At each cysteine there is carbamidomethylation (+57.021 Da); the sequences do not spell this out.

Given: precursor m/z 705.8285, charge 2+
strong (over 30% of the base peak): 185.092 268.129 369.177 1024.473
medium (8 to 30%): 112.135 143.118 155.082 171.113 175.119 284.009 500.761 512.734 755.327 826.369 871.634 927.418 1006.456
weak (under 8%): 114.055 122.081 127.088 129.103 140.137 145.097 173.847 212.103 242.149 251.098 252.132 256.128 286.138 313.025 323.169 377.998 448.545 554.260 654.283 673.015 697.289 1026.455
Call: [Acetyl]-AATTPTATYNSDR
ID confidence: secure
Modifications: acetylation on the N-terminus
Theoretical neutral mass: 1409.6423 Da
Intensity explained: 72%
From protein: Voltage-dependent calcium channel gamma-2 subunit (CACNG2, Q9Y698)
Protein positions: 280-292
Precursor neutral mass: 1409.642 Da
What each peak is:
114.055,b1
175.119,y1
185.092,b2
268.129,b3-H2O
286.138,b3
369.177,b4-H2O
512.734,y9^2
554.260,y10-H2O^2
654.283,y5
755.327,y6
826.369,y7
927.418,y8
1006.456,y9-H2O
1024.473,y9

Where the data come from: Sample from Homo sapiens. Proteins were digested with trypsin. Frag. method: HCD.